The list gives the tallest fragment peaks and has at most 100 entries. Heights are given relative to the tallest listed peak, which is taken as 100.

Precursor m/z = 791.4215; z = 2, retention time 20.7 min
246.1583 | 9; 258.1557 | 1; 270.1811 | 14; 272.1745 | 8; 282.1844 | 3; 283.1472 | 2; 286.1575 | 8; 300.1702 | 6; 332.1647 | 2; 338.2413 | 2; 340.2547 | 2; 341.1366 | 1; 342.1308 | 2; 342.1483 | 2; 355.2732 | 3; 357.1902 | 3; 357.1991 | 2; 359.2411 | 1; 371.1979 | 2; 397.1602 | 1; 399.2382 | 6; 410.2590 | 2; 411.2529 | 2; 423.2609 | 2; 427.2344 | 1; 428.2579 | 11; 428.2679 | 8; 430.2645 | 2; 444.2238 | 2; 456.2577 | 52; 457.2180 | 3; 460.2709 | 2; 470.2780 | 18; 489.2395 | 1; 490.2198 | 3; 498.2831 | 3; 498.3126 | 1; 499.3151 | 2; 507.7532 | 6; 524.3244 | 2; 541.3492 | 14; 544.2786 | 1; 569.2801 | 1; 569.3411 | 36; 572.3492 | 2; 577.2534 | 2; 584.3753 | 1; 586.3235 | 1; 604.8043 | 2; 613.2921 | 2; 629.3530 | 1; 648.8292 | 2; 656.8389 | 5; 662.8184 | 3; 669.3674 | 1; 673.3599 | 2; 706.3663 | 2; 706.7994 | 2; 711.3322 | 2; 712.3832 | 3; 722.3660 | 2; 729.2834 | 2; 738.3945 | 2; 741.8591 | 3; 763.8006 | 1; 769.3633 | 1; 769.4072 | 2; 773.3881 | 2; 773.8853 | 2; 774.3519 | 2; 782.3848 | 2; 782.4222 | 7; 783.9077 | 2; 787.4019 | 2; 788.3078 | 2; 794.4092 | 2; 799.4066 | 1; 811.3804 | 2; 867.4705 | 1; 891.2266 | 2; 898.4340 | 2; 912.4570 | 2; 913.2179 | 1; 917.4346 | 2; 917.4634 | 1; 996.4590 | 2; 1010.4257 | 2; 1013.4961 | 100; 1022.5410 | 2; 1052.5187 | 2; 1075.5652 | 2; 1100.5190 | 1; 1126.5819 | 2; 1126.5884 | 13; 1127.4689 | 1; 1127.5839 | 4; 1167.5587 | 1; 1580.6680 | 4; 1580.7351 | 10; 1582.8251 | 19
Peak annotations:
y2 246.1583
b3 270.1811
internal-WI-CO 272.1745
internal-WI 300.1702
internal-AVW 357.1902
internal-VWI 399.2382
b4 456.2577
internal-AVWI 470.2780
y4 489.2395
a5 541.3492
b5 569.3411
y11++ 656.8389
y6 673.3599
y12++ 706.3663
prec-H2O++ 782.4222
y7 787.4019
y8-H2O 898.4340
y9 1013.4961
y10 1126.5819
Suggested sequence: VAVWIPENALQDAR [0.99]
Molecular formula: C71H112N20O21
Backbone bonds with an ion: 8 of 13
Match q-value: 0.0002
Taxon: Akkermansia muciniphila
Measured neutral mass: 1580.828 Da
Stretches of unproven order: V1-A2, P6-E7, A9-L10, Q11-D12, A13-R14

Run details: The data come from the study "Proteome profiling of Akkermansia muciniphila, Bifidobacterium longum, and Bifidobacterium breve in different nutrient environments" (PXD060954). The sample was sourced from Akkermansia muciniphila ATCC BAA-835. The protein sample was treated with trypsin for digestion. Mass spectrometer used: timsTOF Pro.